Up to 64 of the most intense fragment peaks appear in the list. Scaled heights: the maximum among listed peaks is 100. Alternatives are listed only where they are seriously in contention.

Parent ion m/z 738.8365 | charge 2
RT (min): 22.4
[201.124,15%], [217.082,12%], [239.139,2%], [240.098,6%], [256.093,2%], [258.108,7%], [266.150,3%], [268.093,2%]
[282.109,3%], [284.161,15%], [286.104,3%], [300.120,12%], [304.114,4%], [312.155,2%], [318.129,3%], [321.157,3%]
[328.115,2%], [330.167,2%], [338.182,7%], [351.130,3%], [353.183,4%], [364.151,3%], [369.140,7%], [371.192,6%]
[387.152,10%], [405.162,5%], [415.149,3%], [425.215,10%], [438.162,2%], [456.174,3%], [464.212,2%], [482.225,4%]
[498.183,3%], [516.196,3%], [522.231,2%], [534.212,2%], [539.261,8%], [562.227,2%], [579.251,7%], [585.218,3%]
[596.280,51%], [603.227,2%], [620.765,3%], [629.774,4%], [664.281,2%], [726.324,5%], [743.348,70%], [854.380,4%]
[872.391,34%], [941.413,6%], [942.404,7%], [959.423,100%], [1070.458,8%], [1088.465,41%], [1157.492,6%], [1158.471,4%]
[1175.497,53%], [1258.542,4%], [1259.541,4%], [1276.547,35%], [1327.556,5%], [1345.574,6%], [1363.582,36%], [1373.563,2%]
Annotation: 338.182 [y2], 425.215 [y3], 539.261 [y4], 596.280 [y5], 743.348 [y6], 872.391 [y7], 959.423 [y8], 1088.465 [y9], 1175.497 [y10], 1276.547 [y11], 1363.582 [y12], 201.124 [b2], 321.157 [y2-NH3], 522.231 [y4-NH3], 579.251 [y5-NH3], 726.324 [y6-NH3], 854.380 [y7-H2O], 941.413 [y8-H2O], 942.404 [y8-NH3], 1070.458 [y9-H2O], 1157.492 [y10-H2O], 1158.471 [y10-NH3], 1258.542 [y11-H2O], 629.774 [y11-H2O 2+], 1345.574 [y12-H2O], 284.161 [b3-H2O], 371.192 [b4-H2O], 217.082 [internal SE], 286.104 [internal SES-H2O], 300.120 [internal TSE-H2O], 304.114 [internal SES], 318.129 [internal TSE], 364.151 [internal SEF], 405.162 [internal STSE], 1259.541 [y11-H2O isotope]
Rank 1: ISTSESEFGNSYR
Chance of being right: 0.99
Runners-up: nothing close
Chemical formula: C62H93N17O25
Error: +3.8 ppm
Intensity explained: 86%
Backbone bonds with an ion: 11 of 12
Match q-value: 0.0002
Neutral mass: 1475.658 Da
Residues the ladder does not order: Y12-R13

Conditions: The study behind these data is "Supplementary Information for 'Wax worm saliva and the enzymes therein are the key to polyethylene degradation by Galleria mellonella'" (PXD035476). This sample is of Galleria mellonella origin. The sample: material: saliva; time: larva; medium: beeswax. Protease for the digest: trypsin. Recorded on Q Exactive HF.